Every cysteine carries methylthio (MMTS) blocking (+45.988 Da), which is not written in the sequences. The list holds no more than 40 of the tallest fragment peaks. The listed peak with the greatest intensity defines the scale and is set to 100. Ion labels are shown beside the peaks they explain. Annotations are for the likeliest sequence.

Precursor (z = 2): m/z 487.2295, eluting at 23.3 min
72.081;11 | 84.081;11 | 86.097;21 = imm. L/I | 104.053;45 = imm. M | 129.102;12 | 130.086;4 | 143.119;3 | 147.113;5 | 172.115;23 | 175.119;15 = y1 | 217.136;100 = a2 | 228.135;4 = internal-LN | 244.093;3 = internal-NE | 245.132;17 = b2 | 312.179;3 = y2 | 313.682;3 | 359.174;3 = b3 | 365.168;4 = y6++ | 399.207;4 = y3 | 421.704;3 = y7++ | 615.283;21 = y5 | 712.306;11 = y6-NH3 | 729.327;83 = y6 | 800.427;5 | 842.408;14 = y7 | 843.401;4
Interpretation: MLNESSHR
Chance of being right: 99%
Mods: none | Formula: C38H64N14O14S | Theoretical neutral mass: 972.4447 Da | Intensity explained: 81% | Source protein: Endoplasmic reticulum transmembrane helix translocase (SPF1, P39986) | Position in protein: 685-692 | Organism: Saccharomyces cerevisiae | Measured neutral mass: 972.444 Da

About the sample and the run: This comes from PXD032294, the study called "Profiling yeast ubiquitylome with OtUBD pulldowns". Organism of origin: Saccharomyces cerevisiae. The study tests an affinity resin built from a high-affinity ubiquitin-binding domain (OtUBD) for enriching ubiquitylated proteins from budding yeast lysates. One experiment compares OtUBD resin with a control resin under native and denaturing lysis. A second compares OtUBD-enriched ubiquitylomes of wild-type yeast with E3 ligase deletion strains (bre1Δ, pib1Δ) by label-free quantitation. Conditions of this sample: material: whole cell lysate, affinity pulldown eluate; medium: YPD; time: mid-exponential phase. The digestion used trypsin. What were the spectra measured on? Q Exactive.